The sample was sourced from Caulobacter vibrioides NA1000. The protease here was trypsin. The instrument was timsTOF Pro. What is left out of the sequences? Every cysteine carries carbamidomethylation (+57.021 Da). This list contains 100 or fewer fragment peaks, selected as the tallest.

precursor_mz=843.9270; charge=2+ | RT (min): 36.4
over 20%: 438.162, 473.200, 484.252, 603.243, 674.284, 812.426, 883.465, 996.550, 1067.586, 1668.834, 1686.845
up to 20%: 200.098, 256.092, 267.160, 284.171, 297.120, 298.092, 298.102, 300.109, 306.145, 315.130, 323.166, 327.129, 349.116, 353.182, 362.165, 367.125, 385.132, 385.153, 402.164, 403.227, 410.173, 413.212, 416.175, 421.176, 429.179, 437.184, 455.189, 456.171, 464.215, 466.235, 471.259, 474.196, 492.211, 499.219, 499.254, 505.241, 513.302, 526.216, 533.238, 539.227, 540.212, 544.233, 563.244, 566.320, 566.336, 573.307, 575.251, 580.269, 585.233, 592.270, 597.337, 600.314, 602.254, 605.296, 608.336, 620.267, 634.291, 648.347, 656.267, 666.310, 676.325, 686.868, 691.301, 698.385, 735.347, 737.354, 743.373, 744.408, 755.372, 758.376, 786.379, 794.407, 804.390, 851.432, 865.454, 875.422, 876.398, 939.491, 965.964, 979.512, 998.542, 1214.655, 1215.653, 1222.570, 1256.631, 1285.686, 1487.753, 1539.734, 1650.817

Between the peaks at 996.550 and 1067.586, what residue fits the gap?
The residue mass of alanine (A) is 71.037, which matches the gap of 71.036.

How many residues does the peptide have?
The peptide has 16 residues.

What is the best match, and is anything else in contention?
1) QADSAFALANTIAEHK - 0.99

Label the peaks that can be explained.
284.171 (y2), 413.212 (y3), 484.252 (y4), 597.337 (y5), 698.385 (y6), 812.426 (y7), 883.465 (y8), 996.550 (y9), 1067.586 (y10), 1214.655 (y11), 1285.686 (y12), 686.868 (y13(2+)), 1487.753 (y14), 315.130 (b3), 402.164 (b4), 473.200 (b5), 620.267 (b6), 691.301 (b7), 804.390 (b8), 875.422 (b9), 865.454 (y8-H2O), 979.512 (y9-NH3), 297.120 (b3-H2O), 298.102 (b3-NH3), 385.132 (b4-NH3), 455.189 (b5-H2O), 456.171 (b5-NH3), 602.254 (b6-H2O), 603.243 (b6-NH3), 674.284 (b7-NH3), 786.379 (b8-H2O), 1256.631 (b13-H2O), 592.270 (a6), 1686.845 (parent), 306.145 (int SAF), 421.176 (int DSAF), 1215.653 (y11+i)

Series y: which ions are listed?
y2, y3, y4, y5, y6, y7, y8, y9, y10, y11, y12, y13 and y14.